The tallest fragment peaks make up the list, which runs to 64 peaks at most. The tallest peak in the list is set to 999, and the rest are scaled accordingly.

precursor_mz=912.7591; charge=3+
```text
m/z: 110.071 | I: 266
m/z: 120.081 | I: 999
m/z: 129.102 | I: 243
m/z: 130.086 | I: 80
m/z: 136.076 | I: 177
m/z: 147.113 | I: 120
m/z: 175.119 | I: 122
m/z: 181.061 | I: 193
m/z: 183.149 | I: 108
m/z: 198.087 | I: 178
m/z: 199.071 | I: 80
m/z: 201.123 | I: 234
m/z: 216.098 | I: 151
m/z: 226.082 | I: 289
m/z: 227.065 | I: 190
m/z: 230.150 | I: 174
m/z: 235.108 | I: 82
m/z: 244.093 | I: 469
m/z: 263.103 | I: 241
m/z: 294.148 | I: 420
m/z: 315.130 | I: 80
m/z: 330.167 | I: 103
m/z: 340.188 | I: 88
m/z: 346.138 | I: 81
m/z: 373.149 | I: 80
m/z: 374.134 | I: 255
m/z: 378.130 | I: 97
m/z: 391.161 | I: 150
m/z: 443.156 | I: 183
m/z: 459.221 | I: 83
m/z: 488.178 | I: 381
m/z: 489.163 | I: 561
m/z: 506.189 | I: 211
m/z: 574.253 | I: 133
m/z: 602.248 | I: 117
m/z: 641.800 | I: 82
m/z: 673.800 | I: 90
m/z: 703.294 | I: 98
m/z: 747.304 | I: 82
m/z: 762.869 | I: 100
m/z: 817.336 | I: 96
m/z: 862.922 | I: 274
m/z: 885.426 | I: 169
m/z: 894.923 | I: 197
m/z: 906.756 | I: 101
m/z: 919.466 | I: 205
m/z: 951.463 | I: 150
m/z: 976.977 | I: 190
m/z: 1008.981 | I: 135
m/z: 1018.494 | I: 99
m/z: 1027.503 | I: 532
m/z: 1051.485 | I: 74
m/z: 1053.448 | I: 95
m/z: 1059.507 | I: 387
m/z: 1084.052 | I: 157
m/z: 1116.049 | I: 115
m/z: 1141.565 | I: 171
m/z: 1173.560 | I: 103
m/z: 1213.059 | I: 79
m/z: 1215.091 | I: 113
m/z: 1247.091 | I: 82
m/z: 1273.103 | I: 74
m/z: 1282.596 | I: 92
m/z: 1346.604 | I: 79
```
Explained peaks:
* 147.113 = y1 +K
* 294.148 = y2 +M[Oxidation]
* 1346.604 = y11
* 673.800 = y11^2
* 894.923 = y15^2
* 951.463 = y16^2 +I
* 1008.981 = y17^2 +D
* 1059.507 = y18^2 +T
* 1116.049 = y19^2 +I
* 1173.560 = y20^2 +N[Deamidated]
* 1247.091 = y21^2 +F
* 244.093 = b2 +QD
* 391.161 = b3 +F
* 506.189 = b4 +N[Deamidated]
* 129.102 = y1-H2O
* 130.086 = y1-NH3
* 230.150 = y2-CH4SO
* 459.221 = y4-CH4SO
* 747.304 = y7-CH4SO
* 1282.596 = y11-CH4SO
* 641.800 = y11-CH4SO^2
* 862.922 = y15-CH4SO^2
* 919.466 = y16-CH4SO^2
* 976.977 = y17-CH4SO^2
* 1027.503 = y18-CH4SO^2
* 1084.052 = y19-CH4SO^2
* 1141.565 = y20-CH4SO^2
* 1215.091 = y21-CH4SO^2
* 226.082 = b2-H2O
* 227.065 = b2-NH3
* 373.149 = b3-H2O
* 374.134 = b3-NH3
* 488.178 = b4-H2O
* 489.163 = b4-NH3
* 602.248 = b5-NH3
* 703.294 = b6-NH3
* 817.336 = b7-H2O
* 1213.059 = b21-H2O^2
* 216.098 = a2
* 906.756 = precursor-H2O^3
* 201.123 = internal IS
* 235.108 = internal DF-CO
* 263.103 = internal DF
* 330.167 = internal N[Deamidated]IT
* 378.130 = internal DFN[Deamidated]
* 110.071 = immonium H
* 120.081 = immonium F
Match: QDFN[Deamidated]ITDISLLEHRLEC[Carbamidomethyl]GANDM[Oxidation]K
ID confidence: 0.99
Other candidates: -
Formula: C114H182N32O42S2
Calculated mass: 2735.2531 Da
Protein match: Uromodulin (UMOD, P07911)
Residues: 319-341
Protein's organism: Homo sapiens

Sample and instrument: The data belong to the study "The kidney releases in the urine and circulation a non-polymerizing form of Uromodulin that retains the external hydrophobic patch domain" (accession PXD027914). Sample origin: Homo sapiens. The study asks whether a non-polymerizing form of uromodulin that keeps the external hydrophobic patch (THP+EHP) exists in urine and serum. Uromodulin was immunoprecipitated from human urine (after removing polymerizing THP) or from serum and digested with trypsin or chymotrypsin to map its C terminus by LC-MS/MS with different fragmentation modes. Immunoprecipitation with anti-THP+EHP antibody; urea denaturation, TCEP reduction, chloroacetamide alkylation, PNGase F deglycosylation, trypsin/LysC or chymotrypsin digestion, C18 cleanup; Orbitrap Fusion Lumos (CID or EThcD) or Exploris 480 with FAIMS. Sample conditions: material: urine; method: Orbitrap Exploris 480, FAIMS 3 compensation voltages, 180 min gradient. Protease: trypsin. Ion dissociation was performed by HCD.